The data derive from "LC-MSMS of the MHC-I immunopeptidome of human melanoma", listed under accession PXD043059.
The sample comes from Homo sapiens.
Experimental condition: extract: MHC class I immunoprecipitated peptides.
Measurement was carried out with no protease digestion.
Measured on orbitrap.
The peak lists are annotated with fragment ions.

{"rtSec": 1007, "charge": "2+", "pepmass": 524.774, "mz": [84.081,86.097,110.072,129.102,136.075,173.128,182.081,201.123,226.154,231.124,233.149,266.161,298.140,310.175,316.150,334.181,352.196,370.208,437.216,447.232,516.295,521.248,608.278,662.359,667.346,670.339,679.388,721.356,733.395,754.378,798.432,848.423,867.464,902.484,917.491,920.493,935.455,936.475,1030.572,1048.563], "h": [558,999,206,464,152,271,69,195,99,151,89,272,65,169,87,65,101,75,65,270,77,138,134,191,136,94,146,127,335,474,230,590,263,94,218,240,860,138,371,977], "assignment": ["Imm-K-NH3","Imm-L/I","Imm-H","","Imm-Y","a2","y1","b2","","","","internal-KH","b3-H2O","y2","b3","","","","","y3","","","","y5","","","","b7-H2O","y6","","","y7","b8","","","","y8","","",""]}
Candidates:
#1 LSDASKHKY (99%)
Mods: none; Molecular formula: C46H73N13O15; Theoretical neutral mass: 1047.5349 Da; Cleavages seen: 7 of 8; Source protein: AF4/FMR2 family member 3 (AFF3, P51826); Protein positions: 883-891
Likely also present: KPNNPKHTL (2+), giving b2 226.154, y2 233.149, y3 370.208, b6 679.388, b8 917.491, y8 920.493